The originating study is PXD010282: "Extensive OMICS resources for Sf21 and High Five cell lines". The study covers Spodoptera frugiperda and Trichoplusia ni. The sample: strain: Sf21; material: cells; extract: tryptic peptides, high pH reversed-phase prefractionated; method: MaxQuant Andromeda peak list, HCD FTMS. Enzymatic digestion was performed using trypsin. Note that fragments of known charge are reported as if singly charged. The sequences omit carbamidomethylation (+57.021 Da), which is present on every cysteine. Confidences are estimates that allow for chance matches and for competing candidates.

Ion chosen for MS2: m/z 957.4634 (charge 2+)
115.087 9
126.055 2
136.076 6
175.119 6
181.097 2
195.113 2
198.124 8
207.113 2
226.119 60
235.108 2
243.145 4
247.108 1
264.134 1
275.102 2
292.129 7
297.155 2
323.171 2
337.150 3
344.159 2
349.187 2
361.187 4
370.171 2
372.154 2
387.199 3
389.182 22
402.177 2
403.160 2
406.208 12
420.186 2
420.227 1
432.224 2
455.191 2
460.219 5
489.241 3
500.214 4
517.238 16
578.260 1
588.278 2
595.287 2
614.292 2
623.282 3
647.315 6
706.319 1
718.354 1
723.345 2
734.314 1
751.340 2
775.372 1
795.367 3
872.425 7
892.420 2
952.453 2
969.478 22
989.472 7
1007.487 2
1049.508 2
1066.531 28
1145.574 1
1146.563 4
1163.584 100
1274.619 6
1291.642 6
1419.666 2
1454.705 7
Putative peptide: YAPQYQPPPPGAPYPDR
Reliability: confident, 99%
Elemental formula: C90H124N22O25; Monoisotopic mass: 1912.9108 Da; Precursor mass error: +0.8 ppm; Matched intensity: 82%; Bonds covered: 12 of 16; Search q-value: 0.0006
Interpreted peaks:
115.087 9 unassigned
126.055 2 unassigned
136.076 6 immonium Y
175.119 6 y1
181.097 2 unassigned
195.113 2 internal-PP
198.124 8 internal-PQ-CO
207.113 2 a2
226.119 60 internal-PQ
235.108 2 b2
243.145 4 unassigned
247.108 1 unassigned
264.134 1 internal-QY-CO
275.102 2 unassigned
292.129 7 internal-QY
297.155 2 internal-APQ
323.171 2 internal-QPP
337.150 3 unassigned
344.159 2 unassigned
349.187 2 internal-PPPG
361.187 4 unassigned
370.171 2 y3-NH3
372.154 2 unassigned
387.199 3 y3
389.182 22 internal-PQY
402.177 2 unassigned
403.160 2 unassigned
406.208 12 unassigned
420.186 2 internal-QYQ
420.227 1 internal-QPPP
432.224 2 a4
455.191 2 unassigned
460.219 5 b4
489.241 3 unassigned
500.214 4 unassigned
517.238 16 internal-PQYQ
578.260 1 unassigned
588.278 2 unassigned
595.287 2 a5
614.292 2 internal-PQYQP
623.282 3 b5
647.315 6 y5
706.319 1 unassigned
718.354 1 y6
723.345 2 a6
734.314 1 b6-NH3
751.340 2 b6
775.372 1 y7
795.367 3 unassigned
872.425 7 y8
892.420 2 unassigned
952.453 2 y9-NH3
969.478 22 y9
989.472 7 unassigned
1007.487 2 unassigned
1049.508 2 y10-NH3
1066.531 28 y10
1145.574 1 y11-H2O
1146.563 4 y11-NH3
1163.584 100 y11
1274.619 6 y12-NH3
1291.642 6 y12
1419.666 2 unassigned
1454.705 7 y13